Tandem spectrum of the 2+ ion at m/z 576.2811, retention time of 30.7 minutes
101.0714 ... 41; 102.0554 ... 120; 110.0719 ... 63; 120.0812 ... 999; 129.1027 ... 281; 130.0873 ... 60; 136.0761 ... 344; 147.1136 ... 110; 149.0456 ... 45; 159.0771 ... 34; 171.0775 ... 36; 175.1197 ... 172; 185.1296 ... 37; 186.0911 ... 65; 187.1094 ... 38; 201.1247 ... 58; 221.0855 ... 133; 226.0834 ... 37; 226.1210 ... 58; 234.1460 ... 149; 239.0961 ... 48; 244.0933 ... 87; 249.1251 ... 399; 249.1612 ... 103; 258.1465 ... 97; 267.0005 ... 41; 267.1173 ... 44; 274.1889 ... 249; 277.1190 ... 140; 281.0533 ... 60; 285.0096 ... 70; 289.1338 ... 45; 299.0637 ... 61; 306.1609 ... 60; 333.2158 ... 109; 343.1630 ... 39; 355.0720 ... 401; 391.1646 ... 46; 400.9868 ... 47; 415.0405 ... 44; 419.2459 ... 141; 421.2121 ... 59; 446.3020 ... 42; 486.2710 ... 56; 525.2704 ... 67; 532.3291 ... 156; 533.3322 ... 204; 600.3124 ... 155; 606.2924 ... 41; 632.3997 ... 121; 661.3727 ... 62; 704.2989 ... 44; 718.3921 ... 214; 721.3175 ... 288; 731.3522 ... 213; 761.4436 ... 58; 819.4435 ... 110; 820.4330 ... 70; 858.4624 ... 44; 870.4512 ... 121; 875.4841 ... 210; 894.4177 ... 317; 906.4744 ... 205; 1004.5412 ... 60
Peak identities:
136.0761 → imm(Y)
175.1197 → y1
258.1465 → b3
274.1889 → y2
421.2121 → b4
486.2710 → y4
600.3124 → y5
731.3522 → y6
894.4177 → y7
Assignment: SGIYMNPDVR - 99%
Elemental formula: C49H78N14O16S | Share of listed intensity explained: 20% | Backbone bonds with an ion: 6 of 9 | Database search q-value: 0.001 | Protein match: Mitochondrial intermediate peptidase (OCT1, P35999) | Position in protein: 208-217 | Residues whose order the peaks leave open: S1-I3, P7-D8
Another precursor seems to contribute: FENEVSIVSK, charge 2, m/z 576.30; its peaks: y1 147.1136, y2 234.1460, b2 277.1190, y3 333.2158, b3 391.1646, y4 446.3020, y5 533.3322, y6 632.3997, y7 761.4436, y8 875.4841

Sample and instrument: The sample comes from Saccharomyces cerevisiae. Sample conditions: material: mitochondria; genotype: fmp40 deletion; method: Orbitrap Exploris 480, DDA positive mode. Enzyme: trypsin. Precursors were fragmented using HCD.